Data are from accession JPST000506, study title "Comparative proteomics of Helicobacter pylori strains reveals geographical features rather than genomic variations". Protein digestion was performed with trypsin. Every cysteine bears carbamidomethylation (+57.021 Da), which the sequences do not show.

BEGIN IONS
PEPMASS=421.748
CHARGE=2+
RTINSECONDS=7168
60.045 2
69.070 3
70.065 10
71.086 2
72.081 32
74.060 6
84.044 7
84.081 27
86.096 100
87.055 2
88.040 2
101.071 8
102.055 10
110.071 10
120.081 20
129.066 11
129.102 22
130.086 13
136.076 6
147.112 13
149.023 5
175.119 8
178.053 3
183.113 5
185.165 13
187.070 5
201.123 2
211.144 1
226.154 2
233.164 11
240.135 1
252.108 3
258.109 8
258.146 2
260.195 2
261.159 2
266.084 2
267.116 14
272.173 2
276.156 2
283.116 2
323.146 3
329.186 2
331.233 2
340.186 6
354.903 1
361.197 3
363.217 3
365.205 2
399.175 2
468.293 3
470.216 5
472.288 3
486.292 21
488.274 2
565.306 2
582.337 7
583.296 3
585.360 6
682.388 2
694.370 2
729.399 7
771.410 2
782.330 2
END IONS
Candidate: IFNHALK
P(correct): 0.99
Alternative assignments: none in contention
Theoretical neutral mass: 841.4810 Da; Intensity explained: 53%; Cleavages seen: 6 of 6; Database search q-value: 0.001; Protein match: Quinolinate synthase (nadA, O25910); Position in protein: 144-150; Residues whose order the peaks leave open: none
Assignments:
y1	147.112
y2	260.195
y3	331.233
y4	468.293
y5	582.337
y6	729.399
y6^2	365.205
b2	261.159
b5	583.296
y1-H2O	129.102
y1-NH3	130.086
y5-NH3	565.306
a2	233.164
internal-NH	252.108
internal-NHA	323.146
internal-FNH	399.175
internal-FNHA	470.216
imm K-NH3	84.081
imm L/I	86.096
imm N	87.055
imm H	110.071
imm F	120.081